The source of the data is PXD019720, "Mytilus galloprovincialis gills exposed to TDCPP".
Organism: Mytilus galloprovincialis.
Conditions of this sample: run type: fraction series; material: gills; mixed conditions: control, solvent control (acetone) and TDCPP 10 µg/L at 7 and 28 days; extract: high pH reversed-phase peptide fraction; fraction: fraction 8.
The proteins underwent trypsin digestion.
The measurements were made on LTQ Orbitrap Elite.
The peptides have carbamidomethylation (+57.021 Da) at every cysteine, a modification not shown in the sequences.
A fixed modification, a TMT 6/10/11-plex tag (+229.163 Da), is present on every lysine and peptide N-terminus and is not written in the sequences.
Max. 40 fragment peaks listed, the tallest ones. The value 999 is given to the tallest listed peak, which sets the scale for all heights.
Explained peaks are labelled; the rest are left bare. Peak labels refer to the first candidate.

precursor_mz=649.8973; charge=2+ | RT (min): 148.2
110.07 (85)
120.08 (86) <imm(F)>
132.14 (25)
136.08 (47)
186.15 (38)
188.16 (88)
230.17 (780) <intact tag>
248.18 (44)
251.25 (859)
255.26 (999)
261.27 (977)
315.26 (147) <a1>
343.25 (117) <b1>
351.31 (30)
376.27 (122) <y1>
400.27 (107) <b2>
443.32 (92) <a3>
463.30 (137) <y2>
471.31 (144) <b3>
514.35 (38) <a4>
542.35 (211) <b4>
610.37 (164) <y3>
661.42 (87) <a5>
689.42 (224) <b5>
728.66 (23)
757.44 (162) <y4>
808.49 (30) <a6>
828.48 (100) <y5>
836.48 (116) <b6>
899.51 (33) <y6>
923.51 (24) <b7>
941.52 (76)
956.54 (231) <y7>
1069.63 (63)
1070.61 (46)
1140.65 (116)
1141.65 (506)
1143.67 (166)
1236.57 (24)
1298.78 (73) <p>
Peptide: LGAAFFSK - 0.99
Modifications: only the fixed ones; Chemical formula: C57[13C]8H101N11[15N]2O14; Calculated monoisotopic mass: 1297.7800 Da; Share of listed intensity explained: 43%; Bond coverage: 7 of 7; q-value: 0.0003; From protein: Aspartate aminotransferase (MGAL_10B071831, A0A8B6G9A0); Location: 138-145; Organism: Mytilus galloprovincialis; Neutral mass: 1297.780 Da; Order taken from the database: none